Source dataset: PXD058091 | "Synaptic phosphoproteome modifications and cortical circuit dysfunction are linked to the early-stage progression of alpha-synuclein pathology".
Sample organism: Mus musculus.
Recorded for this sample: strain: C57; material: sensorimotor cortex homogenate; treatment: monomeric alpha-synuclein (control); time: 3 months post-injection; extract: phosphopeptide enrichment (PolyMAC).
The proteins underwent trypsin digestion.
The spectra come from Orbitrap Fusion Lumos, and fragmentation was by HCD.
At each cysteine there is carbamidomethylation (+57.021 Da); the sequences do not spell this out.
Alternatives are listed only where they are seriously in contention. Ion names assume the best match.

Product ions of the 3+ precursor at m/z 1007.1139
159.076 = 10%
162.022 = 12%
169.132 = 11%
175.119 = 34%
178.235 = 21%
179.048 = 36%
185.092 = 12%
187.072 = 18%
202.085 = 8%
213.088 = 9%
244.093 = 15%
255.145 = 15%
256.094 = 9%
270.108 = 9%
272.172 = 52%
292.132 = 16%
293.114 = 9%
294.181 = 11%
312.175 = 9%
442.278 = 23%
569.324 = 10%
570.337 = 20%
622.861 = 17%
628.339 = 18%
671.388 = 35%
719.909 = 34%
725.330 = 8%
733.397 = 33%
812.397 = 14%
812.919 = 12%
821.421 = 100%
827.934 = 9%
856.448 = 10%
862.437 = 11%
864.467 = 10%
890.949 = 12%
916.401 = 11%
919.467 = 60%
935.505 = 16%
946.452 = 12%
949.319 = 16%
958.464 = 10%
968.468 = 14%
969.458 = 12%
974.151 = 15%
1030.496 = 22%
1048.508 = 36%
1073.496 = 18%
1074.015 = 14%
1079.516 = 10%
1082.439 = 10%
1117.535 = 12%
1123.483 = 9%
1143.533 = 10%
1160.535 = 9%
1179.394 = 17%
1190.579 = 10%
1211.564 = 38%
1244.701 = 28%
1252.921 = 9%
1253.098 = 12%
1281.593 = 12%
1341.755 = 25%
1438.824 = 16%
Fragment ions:
294.181 b(3)
622.861 y(11)²⁺
671.388 y(12)²⁺
719.909 y(13)²⁺
864.467 y(7)
935.505 y(8)
949.319 b(8)
1179.394 b(10)
1244.701 y(11)
1341.755 y(12)
1438.824 y(13)
Plausible peptides:
1. PPVS[Phospho]EDEDDDDDATPPPVIAPRPEHTK | 85%
Formula: C125H192N33O52P | Calculated mass: 3018.3132 Da | Error: +2.2 ppm | Bond coverage: 8 of 26 | Protein match: non-specific serine/threonine protein kinase (Pak1, G5E884) | Organism: Mus musculus | Neutral mass: 3018.320 Da | Stretches of unproven order: P1-V3, S4-D8, D11-T14, P17-I19, P21-K27